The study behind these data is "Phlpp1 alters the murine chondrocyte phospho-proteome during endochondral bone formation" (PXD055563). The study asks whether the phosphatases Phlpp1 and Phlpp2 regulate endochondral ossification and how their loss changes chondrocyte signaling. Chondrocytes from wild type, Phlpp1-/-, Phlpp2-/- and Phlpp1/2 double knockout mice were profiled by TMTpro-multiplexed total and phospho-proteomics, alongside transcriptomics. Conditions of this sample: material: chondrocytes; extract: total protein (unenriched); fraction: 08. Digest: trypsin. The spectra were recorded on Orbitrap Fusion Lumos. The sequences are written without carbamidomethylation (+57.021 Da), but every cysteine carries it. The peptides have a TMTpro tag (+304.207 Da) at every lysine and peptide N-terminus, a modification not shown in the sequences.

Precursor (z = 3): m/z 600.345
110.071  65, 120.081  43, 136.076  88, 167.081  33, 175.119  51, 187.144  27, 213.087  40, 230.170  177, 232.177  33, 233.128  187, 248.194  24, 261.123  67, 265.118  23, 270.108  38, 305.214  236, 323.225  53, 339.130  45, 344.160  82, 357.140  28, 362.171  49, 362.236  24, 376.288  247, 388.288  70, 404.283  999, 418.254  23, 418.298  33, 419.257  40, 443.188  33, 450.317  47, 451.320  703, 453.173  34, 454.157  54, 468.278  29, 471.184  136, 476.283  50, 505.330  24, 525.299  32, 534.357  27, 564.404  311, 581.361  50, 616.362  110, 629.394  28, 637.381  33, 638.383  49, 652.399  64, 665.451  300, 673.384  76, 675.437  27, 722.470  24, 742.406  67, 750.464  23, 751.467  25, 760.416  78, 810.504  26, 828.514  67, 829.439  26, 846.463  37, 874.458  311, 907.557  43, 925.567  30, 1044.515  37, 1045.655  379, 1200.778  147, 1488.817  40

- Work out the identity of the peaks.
  451.320 → y_1 +K
564.404 → y_2 +L
665.451 → y_3 +T
828.514 → y_4 +Y
925.567 → y_5 +P
404.283 → b_1 +V
616.362 → b_3 +PN[+0.9840]
673.384 → b_4 +G
760.416 → b_5 +S
874.458 → b_6 +N
810.504 → y_4-H2O
907.557 → y_5-H2O
742.406 → b_5-H2O
376.288 → a_1
846.463 → a_6
213.087 → int. PN[+0.9840]
233.128 → int. PY-CO
261.123 → int. PY
265.118 → int. YT
270.108 → int. PN[+0.9840]G
344.160 → int. PYT-H2O
357.140 → int. PN[+0.9840]GS
362.171 → int. PYT
471.184 → int. PN[+0.9840]GSN
136.076 → imm Y
305.214 → tag ion

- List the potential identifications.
  VPN[+0.9840]GSNPYTLK
P(correct): 98%

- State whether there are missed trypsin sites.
  It has none.

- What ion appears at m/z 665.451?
  m/z 665.451 is labelled y_3, which refers to the last 3 residues (TLK), charge 1+.

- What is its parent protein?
  Heterogeneous nuclear ribonucleoprotein L-like (Hnrnpll, Q921F4), residues 572 to 582.

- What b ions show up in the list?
  b1, b3, b4, b5 and b6.